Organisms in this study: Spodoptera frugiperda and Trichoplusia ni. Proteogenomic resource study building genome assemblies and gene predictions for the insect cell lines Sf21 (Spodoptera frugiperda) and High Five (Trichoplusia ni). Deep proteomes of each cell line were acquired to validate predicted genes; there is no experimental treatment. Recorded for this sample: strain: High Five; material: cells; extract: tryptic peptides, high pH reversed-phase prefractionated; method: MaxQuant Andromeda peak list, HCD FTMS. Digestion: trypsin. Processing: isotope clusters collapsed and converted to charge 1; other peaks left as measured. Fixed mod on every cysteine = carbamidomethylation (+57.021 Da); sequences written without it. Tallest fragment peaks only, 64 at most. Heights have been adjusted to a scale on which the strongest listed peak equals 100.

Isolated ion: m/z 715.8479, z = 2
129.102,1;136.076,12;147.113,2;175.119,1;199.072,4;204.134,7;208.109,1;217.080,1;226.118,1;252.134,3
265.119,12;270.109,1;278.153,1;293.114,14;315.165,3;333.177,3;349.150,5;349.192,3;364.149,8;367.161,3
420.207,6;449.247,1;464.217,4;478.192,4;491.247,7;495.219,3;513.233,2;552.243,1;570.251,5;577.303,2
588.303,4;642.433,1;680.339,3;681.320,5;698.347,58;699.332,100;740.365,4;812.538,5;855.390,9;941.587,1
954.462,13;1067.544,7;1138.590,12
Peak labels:
ion	m/z
y1	147.113
y2	278.153
y3	349.192
y4	464.217
y5	577.303
y6	740.365
y7	855.390
y8	954.462
y9	1067.544
y10	1138.590
b2	293.114
b3	364.149
y1-H2O	129.102
a2	265.119
LVN[Deamidated]Y internal	491.247
imm. Y	136.076
Ranked matches:
#1 YEALVN[Deamidated]YIDAMK (confidence 99%)
PTMs: deamidation on N6
Formula: C65H99N13O21S
Precursor error: +0.9 ppm
Share of listed intensity explained: 32%
Cleavages seen: 10 of 11
Protein match: Pyrimidodiazepine synthase-like (LOC113501099, A0A7E5WB72)
Residues: 196-207
Protein's organism: Trichoplusia ni
Order not fixed by the main ion series: Y1-E2